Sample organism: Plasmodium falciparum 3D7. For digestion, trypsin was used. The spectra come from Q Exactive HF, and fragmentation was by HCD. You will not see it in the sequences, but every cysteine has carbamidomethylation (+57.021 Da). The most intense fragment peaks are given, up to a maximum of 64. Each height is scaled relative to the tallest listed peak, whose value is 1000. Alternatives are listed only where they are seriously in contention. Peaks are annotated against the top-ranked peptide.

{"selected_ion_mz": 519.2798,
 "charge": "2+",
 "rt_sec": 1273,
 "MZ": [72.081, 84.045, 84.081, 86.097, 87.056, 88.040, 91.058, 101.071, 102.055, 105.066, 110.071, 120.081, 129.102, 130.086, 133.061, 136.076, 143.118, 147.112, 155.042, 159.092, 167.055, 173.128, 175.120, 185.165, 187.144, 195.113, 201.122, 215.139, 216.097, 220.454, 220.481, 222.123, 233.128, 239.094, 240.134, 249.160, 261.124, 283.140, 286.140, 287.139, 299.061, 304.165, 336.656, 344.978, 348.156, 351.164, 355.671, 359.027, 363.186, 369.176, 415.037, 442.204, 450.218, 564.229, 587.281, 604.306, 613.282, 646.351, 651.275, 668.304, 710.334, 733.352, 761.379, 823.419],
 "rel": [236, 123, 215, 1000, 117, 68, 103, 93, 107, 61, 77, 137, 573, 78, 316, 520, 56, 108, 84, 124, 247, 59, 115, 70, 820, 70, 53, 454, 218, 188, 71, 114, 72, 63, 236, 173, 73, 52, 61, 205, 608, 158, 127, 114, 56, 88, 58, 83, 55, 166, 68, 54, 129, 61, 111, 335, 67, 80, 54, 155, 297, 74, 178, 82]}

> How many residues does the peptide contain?
It has 9 residues.

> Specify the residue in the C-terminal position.
K, that is, lysine.

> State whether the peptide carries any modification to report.
No reportable modification.

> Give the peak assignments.
147.112,y1 +K
363.186,y3 +TD
450.218,y4 +S
613.282,y5 +Y
710.334,y6 +P
355.671,y6^2+
823.419,y7 +I
215.139,b2 +TI
129.102,y1-18
130.086,y1-17
187.144,a2
348.156,int PYS
564.229,int PYSTD
84.081,imm(K-17)
86.097,imm(L/I)
88.040,imm(D)
136.076,imm(Y)

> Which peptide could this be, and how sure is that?
TIIPYSTDK, probability 0.99